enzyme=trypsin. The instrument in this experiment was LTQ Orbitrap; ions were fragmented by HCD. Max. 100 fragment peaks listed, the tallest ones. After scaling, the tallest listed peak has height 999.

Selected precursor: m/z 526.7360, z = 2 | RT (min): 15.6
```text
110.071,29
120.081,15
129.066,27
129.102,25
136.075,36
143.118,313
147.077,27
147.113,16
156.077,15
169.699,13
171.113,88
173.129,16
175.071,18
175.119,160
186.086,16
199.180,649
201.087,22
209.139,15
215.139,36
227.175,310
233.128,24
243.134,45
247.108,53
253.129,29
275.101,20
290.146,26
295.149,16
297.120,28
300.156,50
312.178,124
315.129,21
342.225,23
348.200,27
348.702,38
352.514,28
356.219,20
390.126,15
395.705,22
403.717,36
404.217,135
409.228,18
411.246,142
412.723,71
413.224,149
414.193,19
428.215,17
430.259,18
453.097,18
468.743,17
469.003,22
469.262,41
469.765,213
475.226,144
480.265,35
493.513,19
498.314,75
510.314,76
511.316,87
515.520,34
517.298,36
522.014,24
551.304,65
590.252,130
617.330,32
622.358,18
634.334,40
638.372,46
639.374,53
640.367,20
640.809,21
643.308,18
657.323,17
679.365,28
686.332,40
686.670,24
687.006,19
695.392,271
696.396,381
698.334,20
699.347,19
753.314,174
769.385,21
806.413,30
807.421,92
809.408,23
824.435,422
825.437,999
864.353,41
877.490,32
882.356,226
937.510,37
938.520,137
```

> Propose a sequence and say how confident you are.
GIEYDGQDR
Confidence: firm
Next best: none

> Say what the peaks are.
143.12 a2+, 882.36 y7+, 753.31 y6+, 175.12 y1+, 475.23 y4+, 590.25 y5+, 171.11 b2+, 300.16 b3+, 864.35 y7-H2O+, 136.08 imm(Y), 290.15 y2+

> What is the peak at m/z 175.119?
The m/z 175.119 peak is y1+, meaning the last residue (R), charge 1+.

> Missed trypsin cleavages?
None.

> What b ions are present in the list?
b2 and b3.